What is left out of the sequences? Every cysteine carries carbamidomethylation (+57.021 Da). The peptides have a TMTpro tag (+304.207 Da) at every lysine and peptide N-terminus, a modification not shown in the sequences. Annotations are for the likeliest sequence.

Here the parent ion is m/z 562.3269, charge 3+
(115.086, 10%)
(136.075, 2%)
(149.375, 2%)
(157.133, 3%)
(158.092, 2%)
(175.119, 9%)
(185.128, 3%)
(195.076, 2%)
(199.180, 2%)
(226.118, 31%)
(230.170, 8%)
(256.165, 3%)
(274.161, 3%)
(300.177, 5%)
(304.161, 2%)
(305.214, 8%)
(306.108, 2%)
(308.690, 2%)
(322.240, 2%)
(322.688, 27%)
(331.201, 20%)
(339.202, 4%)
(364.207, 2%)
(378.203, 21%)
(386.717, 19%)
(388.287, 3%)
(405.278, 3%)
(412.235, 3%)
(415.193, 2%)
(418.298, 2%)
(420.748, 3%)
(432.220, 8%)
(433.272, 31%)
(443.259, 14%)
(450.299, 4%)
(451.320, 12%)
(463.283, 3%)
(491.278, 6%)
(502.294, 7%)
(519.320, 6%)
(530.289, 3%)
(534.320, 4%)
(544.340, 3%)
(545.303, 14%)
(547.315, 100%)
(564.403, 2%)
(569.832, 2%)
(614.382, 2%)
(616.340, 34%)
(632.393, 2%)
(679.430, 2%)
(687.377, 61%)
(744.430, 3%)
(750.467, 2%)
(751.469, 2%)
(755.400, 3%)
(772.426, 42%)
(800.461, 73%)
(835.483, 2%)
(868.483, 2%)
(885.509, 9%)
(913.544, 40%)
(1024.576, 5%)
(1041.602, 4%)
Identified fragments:
547.32	b(2)
800.46	y(7)
687.38	y(6)
772.43	b(4)
913.54	y(8)
616.34	y(5)
433.27	b(1)
226.12	PQ internal
545.30	y(4)
885.51	b(5)
175.12	y(1)
432.22	y(3)
305.21	whole tag
519.32	a(2)
1024.58	y(9)-NH3
339.20	PQI internal
1041.60	y(9)
755.40	b(4)-NH3
530.29	b(2)-NH3
744.43	a(4)
405.28	a(1)
157.13	LA-CO internal
185.13	LA internal
256.17	LAA internal
569.83	y(10) 2+
158.09	y(1)-NH3
868.48	b(5)-NH3
304.16	y(2)
415.19	y(3)-NH3
Potential peptides:
- QNPQILAALQER - 99%
Mass error: -0.2 ppm
Explained intensity: 71%
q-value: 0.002
Organism: Homo sapiens
Order not fixed by the main ion series: none

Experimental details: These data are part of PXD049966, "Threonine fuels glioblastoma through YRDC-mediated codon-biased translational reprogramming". Taxonomy: Homo sapiens. Conditions of this sample: strain: GSC456; material: glioblastoma stem cells; health: glioblastoma; fraction: 04. The proteins underwent trypsin digestion. The fragmentation method was HCD, and the measurements were made on Orbitrap Fusion Lumos.